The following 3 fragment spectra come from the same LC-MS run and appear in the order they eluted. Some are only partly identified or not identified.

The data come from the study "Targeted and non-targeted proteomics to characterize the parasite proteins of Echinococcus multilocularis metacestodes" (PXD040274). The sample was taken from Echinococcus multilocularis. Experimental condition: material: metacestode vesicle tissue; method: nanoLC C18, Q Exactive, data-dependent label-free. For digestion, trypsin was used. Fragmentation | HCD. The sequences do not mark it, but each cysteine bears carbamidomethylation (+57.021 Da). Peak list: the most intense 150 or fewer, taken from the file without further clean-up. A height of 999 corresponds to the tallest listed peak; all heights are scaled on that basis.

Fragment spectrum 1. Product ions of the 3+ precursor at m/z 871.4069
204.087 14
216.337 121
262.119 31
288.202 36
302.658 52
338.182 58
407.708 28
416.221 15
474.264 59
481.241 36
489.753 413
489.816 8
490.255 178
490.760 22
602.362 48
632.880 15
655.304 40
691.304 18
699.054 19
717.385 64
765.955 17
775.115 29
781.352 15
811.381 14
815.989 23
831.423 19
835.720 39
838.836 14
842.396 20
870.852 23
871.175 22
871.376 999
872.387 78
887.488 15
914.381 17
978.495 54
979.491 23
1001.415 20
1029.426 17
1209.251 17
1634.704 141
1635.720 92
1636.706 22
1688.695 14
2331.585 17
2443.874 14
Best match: unknown

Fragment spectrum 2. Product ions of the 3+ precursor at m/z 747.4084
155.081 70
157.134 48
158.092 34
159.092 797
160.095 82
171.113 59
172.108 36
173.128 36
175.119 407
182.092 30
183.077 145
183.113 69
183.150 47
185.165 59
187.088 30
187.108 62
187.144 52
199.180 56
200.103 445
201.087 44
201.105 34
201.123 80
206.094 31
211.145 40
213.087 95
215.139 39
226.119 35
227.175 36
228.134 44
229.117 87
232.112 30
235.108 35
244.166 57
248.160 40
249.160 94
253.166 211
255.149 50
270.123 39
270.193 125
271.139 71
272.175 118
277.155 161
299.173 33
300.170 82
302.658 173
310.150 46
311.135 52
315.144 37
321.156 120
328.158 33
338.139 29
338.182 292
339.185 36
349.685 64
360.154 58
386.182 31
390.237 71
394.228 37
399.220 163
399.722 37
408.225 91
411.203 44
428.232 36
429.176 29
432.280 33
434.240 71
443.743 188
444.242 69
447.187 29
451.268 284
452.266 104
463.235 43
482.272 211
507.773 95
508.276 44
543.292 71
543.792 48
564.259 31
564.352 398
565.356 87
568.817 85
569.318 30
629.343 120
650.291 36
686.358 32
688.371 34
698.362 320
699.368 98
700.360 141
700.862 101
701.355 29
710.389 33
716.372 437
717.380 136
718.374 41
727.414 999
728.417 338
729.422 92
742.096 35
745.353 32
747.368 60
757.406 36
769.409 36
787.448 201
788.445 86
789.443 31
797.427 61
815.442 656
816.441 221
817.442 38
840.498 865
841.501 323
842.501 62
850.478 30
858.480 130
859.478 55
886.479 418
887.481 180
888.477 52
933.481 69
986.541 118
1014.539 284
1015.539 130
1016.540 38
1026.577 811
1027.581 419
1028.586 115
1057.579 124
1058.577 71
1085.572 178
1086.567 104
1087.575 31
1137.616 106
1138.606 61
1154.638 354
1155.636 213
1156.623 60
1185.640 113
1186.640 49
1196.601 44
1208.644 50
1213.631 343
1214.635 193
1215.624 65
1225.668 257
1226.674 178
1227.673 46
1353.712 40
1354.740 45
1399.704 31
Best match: unidentified

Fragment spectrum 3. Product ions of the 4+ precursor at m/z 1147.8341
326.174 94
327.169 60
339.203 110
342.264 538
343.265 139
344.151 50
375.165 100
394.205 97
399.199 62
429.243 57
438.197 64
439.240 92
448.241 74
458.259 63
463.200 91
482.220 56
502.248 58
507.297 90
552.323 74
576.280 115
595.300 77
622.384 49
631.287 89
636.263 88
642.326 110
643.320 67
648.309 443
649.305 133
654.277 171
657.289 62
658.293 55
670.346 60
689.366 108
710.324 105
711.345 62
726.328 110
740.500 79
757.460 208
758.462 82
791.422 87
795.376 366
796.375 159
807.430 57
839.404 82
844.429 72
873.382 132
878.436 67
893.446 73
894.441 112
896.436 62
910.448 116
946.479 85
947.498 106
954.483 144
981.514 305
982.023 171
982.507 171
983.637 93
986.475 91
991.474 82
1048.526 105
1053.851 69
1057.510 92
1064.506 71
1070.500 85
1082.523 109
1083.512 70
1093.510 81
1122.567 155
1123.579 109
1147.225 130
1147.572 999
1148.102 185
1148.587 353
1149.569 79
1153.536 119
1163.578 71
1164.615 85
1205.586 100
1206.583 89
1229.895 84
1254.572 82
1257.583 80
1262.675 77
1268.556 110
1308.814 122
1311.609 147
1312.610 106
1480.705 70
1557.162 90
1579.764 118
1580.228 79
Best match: unidentified